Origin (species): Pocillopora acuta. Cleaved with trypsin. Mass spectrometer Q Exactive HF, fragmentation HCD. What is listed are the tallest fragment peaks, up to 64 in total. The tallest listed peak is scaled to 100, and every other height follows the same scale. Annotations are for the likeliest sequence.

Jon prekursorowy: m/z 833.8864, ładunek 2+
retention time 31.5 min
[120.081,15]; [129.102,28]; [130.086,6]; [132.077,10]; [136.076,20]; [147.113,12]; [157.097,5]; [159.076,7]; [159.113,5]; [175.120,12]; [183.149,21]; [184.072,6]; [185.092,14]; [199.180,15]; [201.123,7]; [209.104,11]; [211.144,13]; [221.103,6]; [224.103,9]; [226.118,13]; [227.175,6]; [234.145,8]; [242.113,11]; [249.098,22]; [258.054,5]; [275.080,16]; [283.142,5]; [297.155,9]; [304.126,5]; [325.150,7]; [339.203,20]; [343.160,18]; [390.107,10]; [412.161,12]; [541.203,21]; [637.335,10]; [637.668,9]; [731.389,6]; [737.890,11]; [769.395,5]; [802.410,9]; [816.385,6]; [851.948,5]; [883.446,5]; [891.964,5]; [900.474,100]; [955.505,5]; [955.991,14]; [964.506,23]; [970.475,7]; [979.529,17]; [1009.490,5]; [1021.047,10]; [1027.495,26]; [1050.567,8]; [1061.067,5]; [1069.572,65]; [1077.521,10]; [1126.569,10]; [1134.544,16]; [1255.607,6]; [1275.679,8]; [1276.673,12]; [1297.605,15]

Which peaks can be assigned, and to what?
| m/z | ion |
|---|---|
| 175.120 | y1 +R |
| 883.446 | y8 |
| 970.475 | y9 +S |
| 1027.495 | y10 +G |
| 1126.569 | y11 +V |
| 1255.607 | y12 +E |
| 249.098 | b2 +[Gln->pyro-Glu]-QH |
| 412.161 | b3 +Y |
| 541.203 | b4 +E |
| 1009.490 | y10-H2O |
| 221.103 | a2 |
| 120.081 | Imm-F |
| 136.076 | Imm-Y |

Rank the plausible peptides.
[Gln->pyro-Glu]-QHYEVGSGYNVFAGR (confidence 99%)